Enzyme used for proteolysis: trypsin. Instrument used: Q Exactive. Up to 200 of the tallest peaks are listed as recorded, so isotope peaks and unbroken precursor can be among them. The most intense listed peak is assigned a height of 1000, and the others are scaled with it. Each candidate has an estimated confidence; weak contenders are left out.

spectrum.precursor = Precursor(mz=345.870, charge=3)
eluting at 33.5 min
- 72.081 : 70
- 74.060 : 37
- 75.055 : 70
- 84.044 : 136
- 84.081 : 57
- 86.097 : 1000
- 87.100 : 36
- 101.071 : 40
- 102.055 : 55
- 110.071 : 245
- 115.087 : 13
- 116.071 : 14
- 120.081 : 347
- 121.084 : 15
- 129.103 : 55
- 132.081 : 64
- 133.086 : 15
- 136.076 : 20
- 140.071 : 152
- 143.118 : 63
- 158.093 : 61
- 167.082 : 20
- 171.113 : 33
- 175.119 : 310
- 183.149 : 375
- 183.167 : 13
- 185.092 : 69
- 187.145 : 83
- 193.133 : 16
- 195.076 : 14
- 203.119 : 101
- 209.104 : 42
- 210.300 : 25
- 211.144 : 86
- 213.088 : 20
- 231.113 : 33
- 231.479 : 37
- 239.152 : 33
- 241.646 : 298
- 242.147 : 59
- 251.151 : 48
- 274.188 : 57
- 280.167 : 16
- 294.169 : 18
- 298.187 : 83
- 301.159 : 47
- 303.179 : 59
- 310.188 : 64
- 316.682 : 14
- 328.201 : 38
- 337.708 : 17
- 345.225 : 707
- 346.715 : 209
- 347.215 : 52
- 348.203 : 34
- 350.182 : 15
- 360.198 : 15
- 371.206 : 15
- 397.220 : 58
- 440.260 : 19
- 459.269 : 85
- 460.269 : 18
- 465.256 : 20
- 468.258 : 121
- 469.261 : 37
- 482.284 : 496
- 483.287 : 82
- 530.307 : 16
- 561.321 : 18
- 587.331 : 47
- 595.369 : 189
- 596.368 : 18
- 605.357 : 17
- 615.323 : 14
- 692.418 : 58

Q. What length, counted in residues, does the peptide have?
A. The peptide has 9 residues.

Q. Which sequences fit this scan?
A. ETLPLHAVR
Match probability: 99%
Other candidates: n/a

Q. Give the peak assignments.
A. 175.119 y1, 274.188 y2, 482.284 y4, 241.646 y4++, 595.369 y5, 298.187 y5++, 692.418 y6, 231.479 y6+++, 158.093 y1-NH3, 328.201 y3-NH3, 465.256 y4-NH3, 213.088 b2-H2O, 102.055 a1, 143.118 internal AV-CO, 171.113 internal AV, 183.149 internal LP-CO, 209.104 internal HA, 211.144 internal LP, 251.151 internal LH, 348.203 internal PLH, 72.081 immonium V, 74.060 immonium T, 84.044 immonium E-H2O, 86.097 immonium L/I, 110.071 immonium H, 87.100 immonium L/I M+1, 242.147 y4++ M+1, 483.287 y4 M+1, 596.368 y5 M+1